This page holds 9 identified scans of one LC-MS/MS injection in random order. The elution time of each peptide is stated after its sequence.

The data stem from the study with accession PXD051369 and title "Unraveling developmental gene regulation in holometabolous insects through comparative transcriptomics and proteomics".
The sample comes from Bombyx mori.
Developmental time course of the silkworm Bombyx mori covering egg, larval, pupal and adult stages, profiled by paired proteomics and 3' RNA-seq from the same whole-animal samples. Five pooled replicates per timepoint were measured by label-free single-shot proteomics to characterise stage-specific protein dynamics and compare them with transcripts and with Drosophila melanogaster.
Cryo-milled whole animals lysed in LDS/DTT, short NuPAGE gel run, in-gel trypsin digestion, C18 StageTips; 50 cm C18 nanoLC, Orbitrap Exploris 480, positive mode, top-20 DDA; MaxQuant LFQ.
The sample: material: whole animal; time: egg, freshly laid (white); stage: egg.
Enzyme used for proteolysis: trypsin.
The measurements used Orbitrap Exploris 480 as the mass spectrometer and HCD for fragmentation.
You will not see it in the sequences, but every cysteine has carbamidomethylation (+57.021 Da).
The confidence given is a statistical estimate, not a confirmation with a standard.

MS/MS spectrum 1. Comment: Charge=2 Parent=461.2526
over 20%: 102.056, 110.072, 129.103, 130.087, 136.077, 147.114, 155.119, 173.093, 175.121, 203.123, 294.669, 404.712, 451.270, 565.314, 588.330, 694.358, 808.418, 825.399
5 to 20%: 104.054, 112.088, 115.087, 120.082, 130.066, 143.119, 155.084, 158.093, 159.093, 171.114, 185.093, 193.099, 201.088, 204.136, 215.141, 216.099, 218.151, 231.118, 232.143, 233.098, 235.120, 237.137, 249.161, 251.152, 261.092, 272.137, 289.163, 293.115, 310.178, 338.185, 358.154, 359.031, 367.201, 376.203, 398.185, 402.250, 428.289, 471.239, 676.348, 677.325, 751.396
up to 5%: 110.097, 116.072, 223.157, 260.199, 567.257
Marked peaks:
110.072  imm(H)
112.088  imm(R-17)
136.077  imm(Y)
143.119  a2
158.093  y1-17
171.114  b2
175.121  y1
294.669  y4^2+
338.185  y2
358.154  int(GYH)
376.203  y5^2+
404.712  y6^2+
451.270  y3
471.239  b4
588.330  y4
751.396  y5
808.418  y6
Proposed peptide: IGYHLYR
Match confidence: confident
RT (min): 48.5

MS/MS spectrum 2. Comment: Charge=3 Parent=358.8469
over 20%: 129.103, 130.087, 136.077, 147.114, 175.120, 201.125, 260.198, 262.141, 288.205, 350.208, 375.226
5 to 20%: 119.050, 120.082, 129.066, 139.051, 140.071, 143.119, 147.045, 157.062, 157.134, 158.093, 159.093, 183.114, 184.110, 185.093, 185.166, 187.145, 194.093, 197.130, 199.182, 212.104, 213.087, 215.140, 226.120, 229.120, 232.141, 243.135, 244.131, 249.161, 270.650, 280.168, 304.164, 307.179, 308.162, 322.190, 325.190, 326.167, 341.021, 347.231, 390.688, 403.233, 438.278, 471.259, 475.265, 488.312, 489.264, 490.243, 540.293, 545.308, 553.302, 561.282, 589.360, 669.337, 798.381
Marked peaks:
136.077  imm(Y)
158.093  y1-17
175.120  y1
249.161  a2
270.650  y4^2+
288.205  y2
326.167  y5-18^2+
390.688  y6-18^2+
403.233  y3
540.293  y4
669.337  y5
798.381  y6
Proposed peptide: YIEEHDIR
Match confidence: confident
RT (min): 34.3

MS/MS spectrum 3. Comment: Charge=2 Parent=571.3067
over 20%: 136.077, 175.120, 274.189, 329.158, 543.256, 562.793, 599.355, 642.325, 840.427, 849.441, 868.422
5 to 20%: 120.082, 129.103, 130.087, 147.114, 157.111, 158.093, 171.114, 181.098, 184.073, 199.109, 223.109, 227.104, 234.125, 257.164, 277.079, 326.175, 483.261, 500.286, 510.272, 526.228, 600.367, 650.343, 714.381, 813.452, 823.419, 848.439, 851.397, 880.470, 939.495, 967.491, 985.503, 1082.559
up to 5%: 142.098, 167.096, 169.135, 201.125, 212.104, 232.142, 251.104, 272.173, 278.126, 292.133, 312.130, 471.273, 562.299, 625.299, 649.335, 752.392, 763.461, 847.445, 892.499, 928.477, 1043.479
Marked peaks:
157.111  y1-18
158.093  y1-17
175.120  y1
199.109  int(PE-28)
227.104  int(PE)
257.164  y2-17
274.189  y2
312.130  b3-17
326.175  int(VPE)
329.158  b3
483.261  y4-17
500.286  y4
526.228  b5-17
543.256  b5
562.299  precursor-18^2+
562.793  precursor-17^2+
599.355  y5
625.299  b6-17
642.325  b6
714.381  y6
813.452  y7
840.427  a8
851.397  b8-17
868.422  b8
928.477  y8
939.495  a9
967.491  b9
985.503  y9
Proposed peptide: RGDVDVPEVR
Match confidence: confident
RT (min): 45.0

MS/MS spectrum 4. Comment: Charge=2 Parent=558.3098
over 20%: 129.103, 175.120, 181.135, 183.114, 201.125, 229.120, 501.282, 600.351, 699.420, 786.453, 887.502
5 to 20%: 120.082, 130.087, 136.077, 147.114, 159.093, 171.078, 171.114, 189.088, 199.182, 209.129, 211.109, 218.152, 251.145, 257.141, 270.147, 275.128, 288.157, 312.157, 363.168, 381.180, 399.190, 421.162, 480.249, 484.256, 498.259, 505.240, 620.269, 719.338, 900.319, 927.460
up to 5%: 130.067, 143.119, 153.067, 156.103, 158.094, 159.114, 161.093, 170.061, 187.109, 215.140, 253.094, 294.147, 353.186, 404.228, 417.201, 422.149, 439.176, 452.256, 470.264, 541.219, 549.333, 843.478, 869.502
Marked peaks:
158.094  y1-17
159.114  int(SV-28)
161.093  int(TS-28)
171.078  int(TS-18)
175.120  y1
187.109  int(SV)
189.088  int(TS)
201.125  a2
211.109  b2-18
229.120  b2
251.145  y5^2+
270.147  int(VTS-18)
288.157  int(VTS)
312.157  b3-18
399.190  b4-18
404.228  y4
417.201  b4
484.256  y5-17
498.259  b5-18
501.282  y5
600.351  y6
699.420  y7
786.453  y8
887.502  y9
Proposed peptide: EVTSVVPTGAR
Match confidence: confident
RT (min): 51.1

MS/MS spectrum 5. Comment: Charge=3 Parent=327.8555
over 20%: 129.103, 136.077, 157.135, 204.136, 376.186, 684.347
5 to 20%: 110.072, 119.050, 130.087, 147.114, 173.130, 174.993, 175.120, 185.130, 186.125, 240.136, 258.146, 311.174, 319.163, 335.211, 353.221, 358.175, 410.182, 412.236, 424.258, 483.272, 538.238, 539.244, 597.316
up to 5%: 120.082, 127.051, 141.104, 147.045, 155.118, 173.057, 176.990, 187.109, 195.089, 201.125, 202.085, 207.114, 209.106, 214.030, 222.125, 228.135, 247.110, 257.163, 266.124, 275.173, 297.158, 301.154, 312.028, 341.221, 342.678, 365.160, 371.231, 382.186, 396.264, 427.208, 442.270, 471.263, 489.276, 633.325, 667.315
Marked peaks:
110.072  imm(H)
129.103  y1-18
130.087  y1-17
147.114  y1
157.135  a2
185.130  b2
257.163  y2-18
258.146  y2-17
275.173  y2
342.678  y6^2+
410.182  int(SNAH)
412.236  y3
483.272  y4
597.316  y5
667.315  y6-17
684.347  y6
Proposed peptide: LALSNAHQK
Match confidence: confident
RT (min): 26.5

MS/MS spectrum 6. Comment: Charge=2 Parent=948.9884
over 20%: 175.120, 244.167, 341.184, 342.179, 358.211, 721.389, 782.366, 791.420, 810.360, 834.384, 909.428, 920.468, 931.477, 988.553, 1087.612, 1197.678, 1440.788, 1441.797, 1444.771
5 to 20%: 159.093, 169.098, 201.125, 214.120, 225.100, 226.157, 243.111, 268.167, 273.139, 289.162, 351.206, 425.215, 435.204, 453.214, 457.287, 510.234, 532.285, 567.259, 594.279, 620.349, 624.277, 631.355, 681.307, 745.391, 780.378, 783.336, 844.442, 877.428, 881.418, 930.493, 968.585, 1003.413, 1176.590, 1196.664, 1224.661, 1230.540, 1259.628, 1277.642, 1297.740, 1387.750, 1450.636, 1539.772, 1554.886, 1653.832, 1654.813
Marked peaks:
159.093  imm(W)
169.098  int(PA)
201.125  a2
214.120  int(VN)
225.100  int(SH)
226.157  y2-18
244.167  y2
268.167  int(VPA)
341.184  y3-17
358.211  y3
425.215  a4
435.204  b4-18
453.214  b4
510.234  b5
532.285  int(PAVTY)
567.259  b6
620.349  y5
624.277  b7
721.389  y6
782.366  a8
791.420  y15^2+
810.360  b8
909.428  b9
988.553  y9
1176.590  b12
1259.628  b13-18
1277.642  b13
1387.750  y13
1444.771  y14
1539.772  b15
Proposed peptide: DLSHGGGWVPAVTYVNPK
Match confidence: confident
RT (min): 93.6

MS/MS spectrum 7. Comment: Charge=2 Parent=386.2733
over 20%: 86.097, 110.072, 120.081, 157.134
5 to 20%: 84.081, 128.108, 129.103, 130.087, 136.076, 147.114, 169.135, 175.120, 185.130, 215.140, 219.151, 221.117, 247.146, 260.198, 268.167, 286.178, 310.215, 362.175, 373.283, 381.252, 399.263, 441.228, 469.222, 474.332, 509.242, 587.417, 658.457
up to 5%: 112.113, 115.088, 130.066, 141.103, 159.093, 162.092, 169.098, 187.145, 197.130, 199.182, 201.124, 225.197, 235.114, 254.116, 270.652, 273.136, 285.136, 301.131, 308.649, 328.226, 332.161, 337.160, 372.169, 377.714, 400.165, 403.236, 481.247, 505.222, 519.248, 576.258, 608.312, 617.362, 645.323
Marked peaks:
84.081  imm(K-17)
86.097  imm(L/I)
129.103  y1-18
130.087  y1-17
147.114  y1
157.134  a2
185.130  b2
187.145  int(IT-28)
197.130  int(IT-18)
215.140  int(IT)
260.198  y2
268.167  int(AIT-18)
286.178  int(AIT)
310.215  int(ITL-18)
328.226  int(ITL)
373.283  y3
381.252  b4-18
399.263  b4
474.332  y4
587.417  y5
658.457  y6
Proposed peptide: LAITLIK
Match confidence: confident
RT (min): 83.7

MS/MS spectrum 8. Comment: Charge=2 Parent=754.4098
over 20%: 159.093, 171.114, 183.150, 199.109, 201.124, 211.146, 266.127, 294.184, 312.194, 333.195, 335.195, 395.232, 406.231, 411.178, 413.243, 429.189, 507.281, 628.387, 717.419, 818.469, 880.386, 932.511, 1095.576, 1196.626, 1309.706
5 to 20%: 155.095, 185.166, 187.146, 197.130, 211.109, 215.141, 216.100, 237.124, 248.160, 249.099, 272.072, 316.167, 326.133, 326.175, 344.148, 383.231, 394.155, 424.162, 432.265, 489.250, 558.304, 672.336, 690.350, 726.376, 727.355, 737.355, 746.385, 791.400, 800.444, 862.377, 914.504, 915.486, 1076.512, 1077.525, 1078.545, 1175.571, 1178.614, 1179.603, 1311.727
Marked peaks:
171.114  a2
183.150  int(PI-28)
187.146  int(IT-28)
197.130  int(IT-18)
199.109  b2
211.146  int(PI)
215.141  int(IT)
216.100  int(NT)
248.160  y2
294.184  b3-18
312.194  b3
335.195  y3
383.231  int(PLTA)
395.232  b4-18
406.231  y4
413.243  b4
507.281  y5
672.336  b6-18
690.350  b6
717.419  y7
791.400  b7
818.469  y8
914.504  y9-18
915.486  y9-17
932.511  y9
1078.545  y10-17
1095.576  y10
1178.614  y11-18
1179.603  y11-17
1196.626  y11
1309.706  y12
Proposed peptide: TPITYNTPLTASTK
Match confidence: confident
RT (min): 71.4

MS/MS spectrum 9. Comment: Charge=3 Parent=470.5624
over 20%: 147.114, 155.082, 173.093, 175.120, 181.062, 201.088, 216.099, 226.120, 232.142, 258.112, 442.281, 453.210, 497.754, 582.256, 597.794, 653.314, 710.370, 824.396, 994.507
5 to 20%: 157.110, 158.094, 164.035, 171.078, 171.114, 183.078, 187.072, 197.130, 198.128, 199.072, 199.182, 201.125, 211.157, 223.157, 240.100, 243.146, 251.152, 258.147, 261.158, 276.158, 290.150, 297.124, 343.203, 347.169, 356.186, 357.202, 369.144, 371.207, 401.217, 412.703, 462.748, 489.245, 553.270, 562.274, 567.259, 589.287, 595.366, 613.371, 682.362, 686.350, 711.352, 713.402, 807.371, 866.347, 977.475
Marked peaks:
157.110  y1-18
158.094  y1-17
171.114  int(GL)
173.093  int(AE-28)
175.120  y1
183.078  int(AE-18)
187.072  int(EG)
199.072  b2-17
201.088  int(AE)
216.099  b2
240.100  int(AEG-18)
243.146  int(NK)
258.112  int(AEG)
258.147  int(KE)
290.150  y2
347.169  y5-17^2+
412.703  y6^2+
453.210  y3
489.245  y8-17^2+
497.754  y8^2+
553.270  y9-18^2+
562.274  y9^2+
582.256  y4
589.287  y10-17^2+
597.794  y10^2+
653.314  y11-17^2+
807.371  y6-17
824.396  y6
977.475  y8-17
994.507  y8
Proposed peptide: SQAEGLNKEYDR
Match confidence: confident
RT (min): 30.9